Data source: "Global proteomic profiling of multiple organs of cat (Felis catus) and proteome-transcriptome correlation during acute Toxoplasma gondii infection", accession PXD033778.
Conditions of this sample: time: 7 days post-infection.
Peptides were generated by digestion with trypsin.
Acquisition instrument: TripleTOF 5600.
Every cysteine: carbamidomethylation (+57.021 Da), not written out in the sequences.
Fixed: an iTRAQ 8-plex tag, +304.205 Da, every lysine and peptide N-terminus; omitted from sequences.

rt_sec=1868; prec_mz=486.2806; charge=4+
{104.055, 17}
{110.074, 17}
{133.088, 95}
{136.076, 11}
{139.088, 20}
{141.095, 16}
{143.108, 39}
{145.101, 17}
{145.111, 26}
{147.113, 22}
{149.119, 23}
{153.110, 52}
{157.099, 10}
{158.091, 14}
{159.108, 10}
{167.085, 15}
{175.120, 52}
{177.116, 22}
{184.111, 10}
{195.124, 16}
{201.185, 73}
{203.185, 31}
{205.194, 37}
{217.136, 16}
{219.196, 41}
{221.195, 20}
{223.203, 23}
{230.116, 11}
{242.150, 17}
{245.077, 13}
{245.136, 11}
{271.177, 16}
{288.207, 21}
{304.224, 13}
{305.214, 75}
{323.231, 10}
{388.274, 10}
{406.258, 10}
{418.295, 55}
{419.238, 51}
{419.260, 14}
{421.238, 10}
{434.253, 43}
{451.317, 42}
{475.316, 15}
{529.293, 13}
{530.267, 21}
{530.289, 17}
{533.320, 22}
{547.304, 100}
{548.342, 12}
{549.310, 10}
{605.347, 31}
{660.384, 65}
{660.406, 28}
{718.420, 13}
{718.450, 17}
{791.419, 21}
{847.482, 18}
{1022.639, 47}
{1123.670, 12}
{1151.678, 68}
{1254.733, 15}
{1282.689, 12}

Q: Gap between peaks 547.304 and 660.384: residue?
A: Subtraction gives 113.080, which matches the residue mass of leucine or isoleucine (L/I) (113.084).

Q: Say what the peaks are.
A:
imm. M 104.06
y1-NH3+ 158.09
y1+ 175.12
y2-NH3+ 271.18
y2+ 288.21
whole tag 305.21
b1+ 418.30
y3+ 419.24
b2+ 475.32
y4-H2O+ 529.29
y4-NH3+ 530.27
y4+ 547.30
y5+ 660.38
y6+ 791.42
b4+ 1022.64
b5+ 1151.68

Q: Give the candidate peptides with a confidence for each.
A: IGKDEMLQMIR
Conf.: 99%

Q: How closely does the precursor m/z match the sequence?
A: The error is -3.5 ppm, given a calculated m/z of 486.2823.

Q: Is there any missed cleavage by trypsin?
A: 1 (after K3).

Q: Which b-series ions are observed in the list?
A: b1, b2, b4 and b5.

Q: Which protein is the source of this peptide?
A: SWI/SNF related, matrix associated, actin dependent regulator of chromatin, subfamily a, member 5 (SMARCA5, A0ABI7VTI5), residues 645 to 655.